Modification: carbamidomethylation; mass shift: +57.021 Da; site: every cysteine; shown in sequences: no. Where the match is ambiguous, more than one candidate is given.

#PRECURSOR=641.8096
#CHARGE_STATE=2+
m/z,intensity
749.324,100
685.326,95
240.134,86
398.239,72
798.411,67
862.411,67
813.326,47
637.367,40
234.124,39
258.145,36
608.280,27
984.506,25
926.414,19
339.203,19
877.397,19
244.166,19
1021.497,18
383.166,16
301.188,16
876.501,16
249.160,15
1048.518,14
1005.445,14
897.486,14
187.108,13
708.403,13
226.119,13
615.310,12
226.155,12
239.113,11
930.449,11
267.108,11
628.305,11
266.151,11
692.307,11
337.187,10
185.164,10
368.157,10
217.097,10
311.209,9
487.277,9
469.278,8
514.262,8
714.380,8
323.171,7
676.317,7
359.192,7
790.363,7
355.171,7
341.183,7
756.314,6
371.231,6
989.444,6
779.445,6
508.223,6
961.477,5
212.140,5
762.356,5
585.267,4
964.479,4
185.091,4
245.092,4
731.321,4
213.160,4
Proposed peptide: VASVLGTM(ox)EM(ox)GR
Estimated probability: 0.90
Next best: none in contention
Mods: oxidation on M8 and oxidation on M10 | Chemical formula: C51H91N15O19S2 | Precursor mass error: -0.8 ppm | Share of listed intensity explained: 25% | Bond coverage: 5 of 11 | From protein: Aflatoxin B1 aldehyde reductase member 2 (AKR7A2, O43488) | Position in protein: 38-49 | Protein's organism: Homo sapiens | Precursor neutral mass: 1281.605 Da
Matched peaks: y4 at 508.22 | y6 at 756.31 | y7 at 813.33 | y8 at 926.41 | b3 at 258.15 | y6-CH4SO at 692.31 | y8-CH4SO at 862.41 | y10-CH4SO at 1048.52 | b3-H2O at 240.13 | b4-H2O at 339.20

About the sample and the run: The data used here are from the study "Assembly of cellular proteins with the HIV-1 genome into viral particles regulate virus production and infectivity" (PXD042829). Sample origin: Homo sapiens. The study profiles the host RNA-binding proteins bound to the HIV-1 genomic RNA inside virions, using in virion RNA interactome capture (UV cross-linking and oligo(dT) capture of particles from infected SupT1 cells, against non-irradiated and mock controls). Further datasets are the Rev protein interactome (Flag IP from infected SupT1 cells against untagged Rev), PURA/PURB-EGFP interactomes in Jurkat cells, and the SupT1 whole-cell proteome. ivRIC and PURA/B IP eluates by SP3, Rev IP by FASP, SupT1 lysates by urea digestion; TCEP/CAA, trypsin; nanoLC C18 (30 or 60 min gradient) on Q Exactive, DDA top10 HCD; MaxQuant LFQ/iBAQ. Sample conditions: strain: SupT1; material: Flag immunoprecipitate from cell lysate. Peptides were produced with trypsin as the protease. Mass spectrometer: Q Exactive. Fragments with a clear isotope pattern were recalculated as singly charged ions.